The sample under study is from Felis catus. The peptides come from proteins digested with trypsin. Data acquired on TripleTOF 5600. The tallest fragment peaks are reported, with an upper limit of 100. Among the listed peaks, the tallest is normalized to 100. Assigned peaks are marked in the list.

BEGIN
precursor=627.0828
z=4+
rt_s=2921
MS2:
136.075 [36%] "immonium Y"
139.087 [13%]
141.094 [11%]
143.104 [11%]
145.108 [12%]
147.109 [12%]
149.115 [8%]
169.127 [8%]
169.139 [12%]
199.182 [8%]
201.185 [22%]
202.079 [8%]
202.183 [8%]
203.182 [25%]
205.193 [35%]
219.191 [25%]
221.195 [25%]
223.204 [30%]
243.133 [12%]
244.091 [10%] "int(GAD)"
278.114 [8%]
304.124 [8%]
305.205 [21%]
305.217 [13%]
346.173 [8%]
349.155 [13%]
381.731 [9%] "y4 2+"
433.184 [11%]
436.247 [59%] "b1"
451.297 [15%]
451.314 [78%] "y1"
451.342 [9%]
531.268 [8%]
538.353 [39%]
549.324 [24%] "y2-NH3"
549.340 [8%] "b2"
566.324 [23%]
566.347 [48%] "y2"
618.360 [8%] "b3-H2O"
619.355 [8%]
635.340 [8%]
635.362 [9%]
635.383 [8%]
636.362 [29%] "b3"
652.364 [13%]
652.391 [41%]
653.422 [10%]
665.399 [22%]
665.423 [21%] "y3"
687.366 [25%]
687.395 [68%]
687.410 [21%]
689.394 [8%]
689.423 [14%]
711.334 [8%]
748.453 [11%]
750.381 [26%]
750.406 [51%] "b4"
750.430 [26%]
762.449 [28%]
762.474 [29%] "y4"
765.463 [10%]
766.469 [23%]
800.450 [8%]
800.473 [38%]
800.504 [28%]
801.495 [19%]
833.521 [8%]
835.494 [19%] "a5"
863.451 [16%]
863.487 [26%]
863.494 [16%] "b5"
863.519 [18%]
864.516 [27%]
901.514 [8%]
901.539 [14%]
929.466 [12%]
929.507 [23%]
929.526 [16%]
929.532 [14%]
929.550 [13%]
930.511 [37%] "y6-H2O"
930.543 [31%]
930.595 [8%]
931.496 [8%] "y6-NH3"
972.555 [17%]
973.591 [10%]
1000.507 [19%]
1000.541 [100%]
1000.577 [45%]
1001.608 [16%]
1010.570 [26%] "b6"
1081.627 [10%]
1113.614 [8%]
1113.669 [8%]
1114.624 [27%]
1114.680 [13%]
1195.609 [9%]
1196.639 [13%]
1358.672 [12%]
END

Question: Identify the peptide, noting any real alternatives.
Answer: [iTRAQ8plex]-MLSNLFANYAGADAPVDK[iTRAQ8plex]
Estimated probability: 99%
Next best: none

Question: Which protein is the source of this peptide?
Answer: Myosin-7 (MYH7, A0ABI7YM36), residues 616 to 633 (other genes whose proteins hold it: 1).

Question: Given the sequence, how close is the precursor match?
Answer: Theory gives m/z 627.0871; the error is then -6.9 ppm.